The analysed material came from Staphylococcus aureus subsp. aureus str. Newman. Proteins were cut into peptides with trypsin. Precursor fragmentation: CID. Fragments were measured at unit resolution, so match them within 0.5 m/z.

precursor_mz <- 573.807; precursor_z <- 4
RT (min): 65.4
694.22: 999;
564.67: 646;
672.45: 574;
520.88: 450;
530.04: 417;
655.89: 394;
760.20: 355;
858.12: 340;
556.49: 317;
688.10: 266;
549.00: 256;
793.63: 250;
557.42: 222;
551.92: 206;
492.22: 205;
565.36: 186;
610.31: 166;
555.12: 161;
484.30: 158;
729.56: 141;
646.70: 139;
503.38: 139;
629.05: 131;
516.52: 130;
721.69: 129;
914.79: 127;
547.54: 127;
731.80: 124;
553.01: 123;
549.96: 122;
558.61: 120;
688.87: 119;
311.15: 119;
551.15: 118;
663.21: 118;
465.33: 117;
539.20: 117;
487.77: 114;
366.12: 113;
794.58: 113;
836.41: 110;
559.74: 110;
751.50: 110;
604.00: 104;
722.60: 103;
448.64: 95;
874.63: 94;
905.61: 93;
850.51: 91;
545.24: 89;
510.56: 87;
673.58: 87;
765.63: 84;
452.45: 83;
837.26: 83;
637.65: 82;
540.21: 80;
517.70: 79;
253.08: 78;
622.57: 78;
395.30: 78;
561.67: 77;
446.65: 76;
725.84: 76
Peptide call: VIDHIGAGSVSDK[Label:13C(6)15N(2)]LVGDHEAVR[Label:13C(6)15N(4)]
Estimated probability: 99%
Elemental formula: C85[13C]12H160N24[15N]6O33
Calculated monoisotopic mass: 2291.1989 Da
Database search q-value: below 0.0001
Protein's organism: Staphylococcus aureus
Observed mass: 2291.199 Da
Peak identities: 446.65 y(8)^2+ | 465.33 b(4) | 484.30 y(4) | 530.04 y(15)^3+ | 629.05 y(11)^2+ | 655.89 y(19)^3+ | 672.45 y(12)^2+ | 694.22 y(20)^3+ | 765.63 y(14)^2+ | 836.41 b(17)^2+ | 850.51 b(9) | 858.12 y(17)^2+ | 914.79 y(18)^2+